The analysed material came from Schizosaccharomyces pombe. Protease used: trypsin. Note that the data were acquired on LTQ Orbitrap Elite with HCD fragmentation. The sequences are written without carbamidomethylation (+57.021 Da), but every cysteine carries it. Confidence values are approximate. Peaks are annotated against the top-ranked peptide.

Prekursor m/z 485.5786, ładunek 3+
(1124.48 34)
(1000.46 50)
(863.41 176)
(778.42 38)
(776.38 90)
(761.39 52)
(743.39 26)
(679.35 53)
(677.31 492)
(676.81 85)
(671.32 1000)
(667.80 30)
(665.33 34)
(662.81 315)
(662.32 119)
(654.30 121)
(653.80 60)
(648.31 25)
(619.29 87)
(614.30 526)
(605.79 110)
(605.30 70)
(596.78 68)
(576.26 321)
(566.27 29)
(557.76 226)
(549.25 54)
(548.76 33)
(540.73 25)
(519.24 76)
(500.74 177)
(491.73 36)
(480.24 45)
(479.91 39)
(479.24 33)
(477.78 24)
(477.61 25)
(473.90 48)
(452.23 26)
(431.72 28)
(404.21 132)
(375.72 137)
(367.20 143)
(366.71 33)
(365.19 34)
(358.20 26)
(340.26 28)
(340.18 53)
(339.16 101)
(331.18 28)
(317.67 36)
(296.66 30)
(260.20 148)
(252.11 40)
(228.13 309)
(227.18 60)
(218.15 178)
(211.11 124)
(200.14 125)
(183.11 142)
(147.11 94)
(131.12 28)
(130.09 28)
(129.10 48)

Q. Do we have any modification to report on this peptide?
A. No.

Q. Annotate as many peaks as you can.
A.
mz,ion
147.11,y1
218.15,y2
404.21,y4
519.24,y5
576.26,y6
677.31,y7
339.16,y7++
776.38,y8
863.41,y9
1000.46,y10
500.74,y10++
557.76,y11++
614.30,y12++
671.32,y13++
228.13,b2
296.66,b5++
679.35,b6
340.18,b6++
778.42,b7
619.29,b12++
129.10,y1-H2O
130.09,y1-NH3
491.73,y10-H2O++
548.76,y11-H2O++
605.30,y12-H2O++
605.79,y12-NH3++
662.81,y13-NH3++
211.11,b2-NH3
662.32,b6-NH3
331.18,b6-H2O++
761.39,b7-NH3
431.72,b8-NH3++
200.14,a2
479.91,precursor-NH3+++
252.11,internal-NH
365.19,internal-LNH
452.23,internal-LNHS
479.24,internal-NLNH
480.24,precursor-NH3+++ M+1

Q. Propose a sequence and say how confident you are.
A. LNLNHSVTGDGEAK 0.99

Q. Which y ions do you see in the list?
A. y1, y2, y4, y5, y6, y7, y8, y9, y10, y11, y12 and y13.

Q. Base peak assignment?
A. The peak at m/z 671.32 is y13++: the last 13 residues (NLNHSVTGDGEAK), charge 2+.